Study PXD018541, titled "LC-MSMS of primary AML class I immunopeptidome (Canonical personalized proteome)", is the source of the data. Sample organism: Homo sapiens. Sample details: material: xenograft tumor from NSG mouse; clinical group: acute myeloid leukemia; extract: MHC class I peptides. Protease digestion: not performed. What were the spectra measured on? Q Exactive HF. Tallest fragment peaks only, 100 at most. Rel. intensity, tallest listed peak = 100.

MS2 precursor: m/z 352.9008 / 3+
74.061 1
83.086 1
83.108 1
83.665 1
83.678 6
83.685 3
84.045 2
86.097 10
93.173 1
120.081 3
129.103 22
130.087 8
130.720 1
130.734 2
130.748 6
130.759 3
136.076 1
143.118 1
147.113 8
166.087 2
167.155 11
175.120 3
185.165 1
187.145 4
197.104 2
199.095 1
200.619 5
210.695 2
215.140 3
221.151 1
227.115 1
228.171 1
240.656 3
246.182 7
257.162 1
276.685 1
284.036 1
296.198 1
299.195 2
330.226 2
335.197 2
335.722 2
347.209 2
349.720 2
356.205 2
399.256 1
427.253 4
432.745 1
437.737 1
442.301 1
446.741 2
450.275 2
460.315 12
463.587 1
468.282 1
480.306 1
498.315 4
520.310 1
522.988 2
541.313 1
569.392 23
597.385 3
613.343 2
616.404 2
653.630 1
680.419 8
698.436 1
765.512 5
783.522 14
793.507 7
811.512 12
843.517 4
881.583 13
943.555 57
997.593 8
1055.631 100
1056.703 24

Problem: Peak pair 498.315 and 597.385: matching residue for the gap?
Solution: With a residue mass of 99.068, valine (V) matches the gap of 99.070.

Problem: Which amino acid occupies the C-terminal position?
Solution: Lysine [K].

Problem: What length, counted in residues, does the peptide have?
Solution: Number of residues: 10.

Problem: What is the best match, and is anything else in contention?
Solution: GRVKGVTIVK
Estimated confidence: 99%

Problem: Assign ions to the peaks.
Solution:
| m/z | ion |
|---|---|
| 569.392 | a6 |
| 129.103 | y1-H2O |
| 783.522 | a8 |
| 811.512 | b8 |
| 460.315 | y4 |
| 86.097 | immonium L/I |
| 147.113 | y1 |
| 680.419 | b7-H2O |
| 130.087 | y1-NH3 |
| 246.182 | y2 |
| 793.507 | b8-H2O |
| 498.315 | b5 |
| 240.656 | b5-H2O 2+ |
| 597.385 | b6 |
| 616.404 | y6 |
| 197.104 | b2-NH3 |
| 299.195 | b6 2+ |
| 349.720 | b7 2+ |
| 698.436 | b7 |
| 228.171 | y2-H2O |
| 442.301 | y4-H2O |
| 221.151 | b4 2+ |
| 74.061 | y1 2+ |
| 480.306 | b5-H2O |

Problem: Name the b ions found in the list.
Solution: b4, b5, b6, b7 and b8.

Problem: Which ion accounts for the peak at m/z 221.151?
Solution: What appears at m/z 221.151 is b4 2+, namely the first 4 residues (GRVK), charge 2+.

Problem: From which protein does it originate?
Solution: YEATS domain-containing protein 4 (YEATS4, O95619), residues 14 to 23.